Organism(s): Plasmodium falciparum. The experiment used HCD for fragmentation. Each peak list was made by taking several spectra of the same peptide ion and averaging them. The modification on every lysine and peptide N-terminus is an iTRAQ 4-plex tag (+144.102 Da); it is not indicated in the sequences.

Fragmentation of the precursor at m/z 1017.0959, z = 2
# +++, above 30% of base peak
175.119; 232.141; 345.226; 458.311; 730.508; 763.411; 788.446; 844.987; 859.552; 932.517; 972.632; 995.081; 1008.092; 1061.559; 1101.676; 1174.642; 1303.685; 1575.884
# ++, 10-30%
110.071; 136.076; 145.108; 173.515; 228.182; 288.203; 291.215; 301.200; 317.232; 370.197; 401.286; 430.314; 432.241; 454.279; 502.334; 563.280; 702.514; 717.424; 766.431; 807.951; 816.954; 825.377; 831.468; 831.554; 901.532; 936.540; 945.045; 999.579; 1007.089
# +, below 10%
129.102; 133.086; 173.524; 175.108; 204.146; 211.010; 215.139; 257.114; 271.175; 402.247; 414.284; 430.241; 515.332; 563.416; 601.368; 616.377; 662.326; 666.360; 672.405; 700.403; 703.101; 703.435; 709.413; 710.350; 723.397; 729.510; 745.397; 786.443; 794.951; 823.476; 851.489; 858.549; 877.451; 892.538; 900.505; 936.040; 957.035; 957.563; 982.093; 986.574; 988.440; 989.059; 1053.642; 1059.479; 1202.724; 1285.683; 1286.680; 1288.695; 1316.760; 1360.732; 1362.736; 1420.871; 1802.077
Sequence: SILKEIETNTNTLIR
ID confidence: almost certain, 99%
Next best: -
Mods: only the fixed ones
Chemical formula: C83[13C]6H157N23[15N]2O28
Calculated monoisotopic mass: 2032.1772 Da
Intensity explained: 68%
Backbone bonds with an ion: 14 of 14
Residues whose order the peaks leave open: none
What each peak is:
| m/z | ion |
|---|---|
| 145.11 | intact tag |
| 175.12 | y1 |
| 204.15 | a1 |
| 215.14 | internal TL |
| 232.14 | b1 |
| 271.18 | y2-NH3 |
| 288.20 | y2 |
| 317.23 | a2 |
| 345.23 | b2 |
| 401.29 | y3 |
| 402.25 | internal KE |
| 430.31 | a3 |
| 458.31 | b3 |
| 502.33 | y4 |
| 515.33 | internal LKE |
| 616.38 | y5 |
| 700.40 | y6-NH3 |
| 702.51 | a4 |
| 709.41 | b10++ |
| 717.42 | y6 |
| 730.51 | b4 |
| 766.43 | b11++ |
| 788.45 | y12++ |
| 807.95 | b12-H2O++ |
| 816.95 | b12++ |
| 831.47 | y7 |
| 831.55 | a5 |
| 844.99 | y13++ |
| 859.55 | b5 |
| 901.53 | y14++ |
| 932.52 | y8 |
| 972.63 | b6 |
| 1008.09 | prec-H2O++ |
| 1061.56 | y9 |
| 1101.68 | b7 |
| 1174.64 | y10 |
| 1202.72 | b8 |
| 1285.68 | y11-H2O |
| 1286.68 | y11-H2O M+1 |
| 1303.69 | y11 |
| 1316.76 | b9 |
| 1575.88 | y12 |